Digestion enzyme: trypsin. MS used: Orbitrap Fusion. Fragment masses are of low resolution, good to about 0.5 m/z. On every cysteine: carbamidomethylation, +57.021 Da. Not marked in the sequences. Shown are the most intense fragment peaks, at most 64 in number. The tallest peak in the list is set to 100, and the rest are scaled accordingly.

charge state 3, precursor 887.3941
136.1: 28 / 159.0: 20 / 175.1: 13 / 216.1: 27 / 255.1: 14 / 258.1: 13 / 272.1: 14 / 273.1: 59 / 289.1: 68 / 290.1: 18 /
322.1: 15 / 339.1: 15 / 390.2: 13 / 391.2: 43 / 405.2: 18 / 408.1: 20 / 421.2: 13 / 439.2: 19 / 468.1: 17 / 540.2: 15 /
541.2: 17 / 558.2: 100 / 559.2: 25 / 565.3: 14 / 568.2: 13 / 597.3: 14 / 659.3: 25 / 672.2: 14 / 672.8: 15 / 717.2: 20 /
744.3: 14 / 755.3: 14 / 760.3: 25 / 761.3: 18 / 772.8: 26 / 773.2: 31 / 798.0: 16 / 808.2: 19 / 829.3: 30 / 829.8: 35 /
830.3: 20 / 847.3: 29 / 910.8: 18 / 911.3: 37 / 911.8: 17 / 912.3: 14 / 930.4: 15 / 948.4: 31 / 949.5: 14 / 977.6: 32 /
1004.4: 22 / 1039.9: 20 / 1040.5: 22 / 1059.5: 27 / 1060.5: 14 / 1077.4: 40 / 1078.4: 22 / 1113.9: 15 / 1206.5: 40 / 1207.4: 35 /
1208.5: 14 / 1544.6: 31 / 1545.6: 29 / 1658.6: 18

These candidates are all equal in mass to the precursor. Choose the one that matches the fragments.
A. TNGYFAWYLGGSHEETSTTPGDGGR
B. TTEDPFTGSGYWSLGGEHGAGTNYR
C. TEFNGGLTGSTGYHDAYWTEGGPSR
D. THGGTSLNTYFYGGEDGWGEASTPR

A. Series b and y, matched ions: 19 for A, 2 for B, 2 for C and 7 for D.

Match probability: 0.99
Identified fragments:
- y1, 175.1
- y3, 289.1
- y6, 558.2
- y7, 659.3
- y8, 760.3
- y9, 847.3
- y10, 948.4
- y11, 1077.4
- y12, 1206.5
- y13++, 672.8
- y15++, 744.3
- y16, 1544.6
- y16++, 773.2
- y17++, 829.8
- y18++, 911.3
- y19++, 1004.4
- y20++, 1039.9
- b2, 216.1
- b3, 273.1
- y3-NH3, 272.1
- y6-H2O, 540.2
- y6-NH3, 541.2
- y10-H2O, 930.4
- y11-H2O, 1059.5
- b3-H2O, 255.1
- b5-H2O, 565.3
- a4, 408.1
- imm. Y, 136.1
- imm. W, 159.0
- y6 isotope, 559.2
- y10 isotope, 949.5
- y11 isotope, 1078.4
- y12 isotope, 1207.4
- y16 isotope, 1545.6